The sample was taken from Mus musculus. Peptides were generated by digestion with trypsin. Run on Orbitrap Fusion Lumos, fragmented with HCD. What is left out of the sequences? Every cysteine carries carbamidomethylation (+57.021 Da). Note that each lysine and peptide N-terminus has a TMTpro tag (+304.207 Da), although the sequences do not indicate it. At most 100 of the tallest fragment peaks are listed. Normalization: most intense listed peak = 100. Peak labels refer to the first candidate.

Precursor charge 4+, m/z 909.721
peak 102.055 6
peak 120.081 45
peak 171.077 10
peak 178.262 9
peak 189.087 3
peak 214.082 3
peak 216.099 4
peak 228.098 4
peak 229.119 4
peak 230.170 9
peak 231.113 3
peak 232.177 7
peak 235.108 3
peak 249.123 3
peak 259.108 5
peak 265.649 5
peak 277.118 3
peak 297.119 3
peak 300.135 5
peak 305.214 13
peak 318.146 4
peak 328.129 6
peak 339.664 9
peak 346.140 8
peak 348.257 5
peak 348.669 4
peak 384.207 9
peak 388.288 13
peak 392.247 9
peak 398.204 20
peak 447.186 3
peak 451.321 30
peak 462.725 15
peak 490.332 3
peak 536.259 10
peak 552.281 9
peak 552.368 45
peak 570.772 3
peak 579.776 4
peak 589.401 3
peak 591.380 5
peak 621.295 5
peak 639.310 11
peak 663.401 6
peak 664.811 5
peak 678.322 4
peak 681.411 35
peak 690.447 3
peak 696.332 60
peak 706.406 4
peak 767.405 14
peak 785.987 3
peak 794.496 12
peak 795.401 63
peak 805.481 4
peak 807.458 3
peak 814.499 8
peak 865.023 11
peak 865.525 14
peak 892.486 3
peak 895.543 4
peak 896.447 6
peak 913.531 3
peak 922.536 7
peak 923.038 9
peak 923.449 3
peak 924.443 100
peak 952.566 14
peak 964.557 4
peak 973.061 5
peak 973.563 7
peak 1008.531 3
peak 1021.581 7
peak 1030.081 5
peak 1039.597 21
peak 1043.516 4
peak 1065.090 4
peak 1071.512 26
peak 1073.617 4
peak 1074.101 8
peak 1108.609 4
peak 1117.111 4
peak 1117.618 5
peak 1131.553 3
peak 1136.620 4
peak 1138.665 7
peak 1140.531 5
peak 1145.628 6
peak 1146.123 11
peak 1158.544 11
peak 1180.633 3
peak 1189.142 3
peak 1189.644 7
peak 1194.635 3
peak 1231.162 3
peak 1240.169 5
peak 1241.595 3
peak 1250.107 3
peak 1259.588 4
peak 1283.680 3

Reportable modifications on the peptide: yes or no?
The answer is no.

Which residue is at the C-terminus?
Lysine (K)

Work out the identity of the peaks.
ion	m/z
y1	451.321
y2	552.368
y3	681.411
y4	794.496
y5	895.543
y6	952.566
y7	1039.597
y8	1138.665
y9 2+	785.987
y10 2+	814.499
y11 2+	865.023
y12 2+	922.536
y13 2+	973.061
y14 2+	1030.081
y16 2+	1117.111
y17 2+	1145.628
y18 2+	1189.142
b1	392.247
b2	552.281
b3	639.310
b4	696.332
b5	795.401
b6	924.443
b7	1071.512
b8	1158.544
b9	1259.588
y3-H2O	663.401
y7-H2O	1021.581
y12-H2O 2+	913.531
y15-NH3 2+	1065.090
y16-NH3 2+	1108.609
y17-H2O 2+	1136.620
y18-NH3 2+	1180.633
y19-NH3 2+	1231.162
b3-H2O	621.295
b4-H2O	678.322
b8-H2O	1140.531
a5	767.405
a6	896.447
a7	1043.516
internal ST-H2O	171.077
internal ST	189.087
internal NT	216.099
internal VE	229.119
internal FS	235.108
internal EF-CO	249.123
internal EF-H2O	259.108
internal EF	277.118
internal GK	490.332
internal GKV	589.401
internal TGK	591.380
internal TGKV	690.447
internal DTGK	706.406
immonium E	102.055
immonium F	120.081
tag ion	305.214
y11 2+ isotope	865.525
y12 2+ isotope	923.038
y13 2+ isotope	973.563
y16 2+ isotope	1117.618
y17 2+ isotope	1146.123
y18 2+ isotope	1189.644

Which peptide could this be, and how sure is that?
* SCSGVEFSTSGSSNTDTGKVSGTLETK | 0.99